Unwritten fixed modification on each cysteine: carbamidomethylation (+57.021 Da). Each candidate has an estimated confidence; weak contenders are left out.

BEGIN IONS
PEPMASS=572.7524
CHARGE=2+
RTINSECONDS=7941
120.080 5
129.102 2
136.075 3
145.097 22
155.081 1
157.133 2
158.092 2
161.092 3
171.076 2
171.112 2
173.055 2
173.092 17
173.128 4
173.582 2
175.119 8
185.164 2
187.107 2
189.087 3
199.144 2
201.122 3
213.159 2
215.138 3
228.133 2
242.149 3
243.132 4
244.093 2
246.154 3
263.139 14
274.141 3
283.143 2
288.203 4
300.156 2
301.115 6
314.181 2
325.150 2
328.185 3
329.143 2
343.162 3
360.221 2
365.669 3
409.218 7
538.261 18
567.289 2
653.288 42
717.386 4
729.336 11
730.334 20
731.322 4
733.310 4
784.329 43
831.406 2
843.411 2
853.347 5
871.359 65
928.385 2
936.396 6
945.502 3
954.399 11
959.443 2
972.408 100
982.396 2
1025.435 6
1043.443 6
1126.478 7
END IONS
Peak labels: 175.12 y1 | 246.15 y2 | 409.22 y3 | 538.26 y4 | 653.29 y5 | 784.33 y6 | 871.36 y7 | 972.41 y8 | 1043.44 y9 | 173.09 b2 | 274.14 b3 | 158.09 y1-NH3 | 853.35 y7-H2O | 954.40 y8-H2O | 1025.44 y9-H2O | 155.08 b2-H2O | 343.16 b4-H2O | 145.10 a2 | 161.09 int(TS-CO) | 171.08 int(TS-H2O) | 189.09 int(TS) | 136.08 imm. Y
Proposed peptides:
- TATSMDEYAR (confidence 99%)
Chemical formula: C46H73N13O19S
Precursor error: +3.2 ppm
Explained intensity: 71%
Bonds covered: 9 of 9
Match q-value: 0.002
Protein: tRNA N6-adenosine threonylcarbamoyltransferase (tsaD, A0A2I1I1H3)
Location: 31-40
Precursor neutral mass: 1143.490 Da
Residues the ladder does not order: none

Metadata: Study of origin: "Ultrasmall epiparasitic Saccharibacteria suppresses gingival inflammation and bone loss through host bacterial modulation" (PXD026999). organism=Schaalia odontolytica. Sample conditions: material: cell wall; medium: brain heart infusion (BHI) broth; time: 24 h growth; extract: mutanolysin-released cell wall proteins. Protease used: trypsin. The peptides were measured on Orbitrap Fusion.